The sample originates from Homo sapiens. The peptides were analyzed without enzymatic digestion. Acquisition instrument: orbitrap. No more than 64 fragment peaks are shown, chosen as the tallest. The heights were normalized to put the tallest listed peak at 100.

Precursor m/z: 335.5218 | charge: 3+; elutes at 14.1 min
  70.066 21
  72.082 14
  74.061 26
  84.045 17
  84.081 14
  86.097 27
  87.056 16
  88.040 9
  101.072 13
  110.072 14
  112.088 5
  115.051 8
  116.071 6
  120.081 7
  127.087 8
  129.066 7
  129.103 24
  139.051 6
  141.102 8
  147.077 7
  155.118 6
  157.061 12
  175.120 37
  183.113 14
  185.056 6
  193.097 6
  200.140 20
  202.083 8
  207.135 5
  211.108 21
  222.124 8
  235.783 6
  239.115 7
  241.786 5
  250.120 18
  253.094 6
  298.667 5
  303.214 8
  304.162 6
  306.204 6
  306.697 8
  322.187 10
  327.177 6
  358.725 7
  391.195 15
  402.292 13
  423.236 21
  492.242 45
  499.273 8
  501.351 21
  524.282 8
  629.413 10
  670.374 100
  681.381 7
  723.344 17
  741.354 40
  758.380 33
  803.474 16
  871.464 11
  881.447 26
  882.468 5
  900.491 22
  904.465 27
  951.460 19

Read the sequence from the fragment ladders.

Given a precursor m/z of 335.5218 and a charge of 3+, the neutral mass equals 1003.544 Da.

y-ion series, C-terminus onward, starting at 19.018 (water plus a proton):
y1 175.120: +156.102 = R
y2 303.214: +128.094 = K
y4 501.351: +198.137 = perhaps V + V
y5 629.413: +128.062 = Q
y7 803.474: +174.061 = a gap that fits A + C, or S + S (order open)
The gap from the last y ion to the whole peptide (MH+) is 201.08, which corresponds to a gap that fits N + S (order open)

Sequence with mass gaps: [201.08 Da][174.061 Da]Q[198.137 Da]KR.

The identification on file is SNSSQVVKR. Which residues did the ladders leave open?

Gap 201.08 -> SN (201.075)
Gap 174.061 -> SS (174.064)
Gap 198.137 -> VV (198.137)
The whole peptide comes to 1003.541 Da, against 1003.544 measured.

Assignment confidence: 99%
Assigned peaks: y1 at 175.120, y2 at 303.214, y4 at 501.351, y5 at 629.413, y6++ at 358.725, y7 at 803.474, b2 at 202.083, y5-NH3++ at 306.697, y8-NH3 at 900.491, b2-NH3 at 185.056, imm V at 72.082, imm Q-NH3 at 84.045, imm K-NH3 at 84.081, imm N at 87.056, imm Q at 101.072, imm R-NH3 at 112.088